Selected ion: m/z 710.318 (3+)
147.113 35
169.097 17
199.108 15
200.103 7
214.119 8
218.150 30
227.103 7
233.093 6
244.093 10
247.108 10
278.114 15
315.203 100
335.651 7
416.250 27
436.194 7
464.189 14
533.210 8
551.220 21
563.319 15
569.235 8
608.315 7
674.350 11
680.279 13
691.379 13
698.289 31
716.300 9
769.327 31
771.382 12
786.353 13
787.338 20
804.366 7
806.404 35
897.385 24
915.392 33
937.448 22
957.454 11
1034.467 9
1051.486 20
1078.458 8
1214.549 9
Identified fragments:
y1	147.11
y2	218.15
y3	315.20
y4	416.25
y5	563.32
y6	691.38
y7	806.40
y8	937.45
y9	1051.49
y10	1214.55
b6	569.24
b7	716.30
b8	787.34
b9	915.39
b10	1078.46
y6-17	674.35
y9-17	1034.47
b5-18	464.19
b6-18	551.22
b7-18	698.29
b8-18	769.33
b9-18	897.39
int. PA	169.10
int. TP	199.11
int. AQ	200.10
int. DQ	244.09
int. YN	278.11
Peptide matches:
1) EGASHSFAQYNMDQFTPAK 0.99
Molecular formula: C93H133N25O31S; Monoisotopic mass: 2127.9320 Da; Source protein: F-actin-capping protein subunit alpha (capza1b, A0A8C4H1Z2); Residues: 61-79; Species: Dicentrarchus labrax; Measured neutral mass: 2127.932 Da; Order not shown by the fragments: E1-S6

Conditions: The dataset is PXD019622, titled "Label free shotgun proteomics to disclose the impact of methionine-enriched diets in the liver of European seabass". The sample was prepared from Dicentrarchus labrax. Sample details: material: liver; time: 85 days of feeding. Digestion was done with trypsin. Mass spectrometer used: Q Exactive.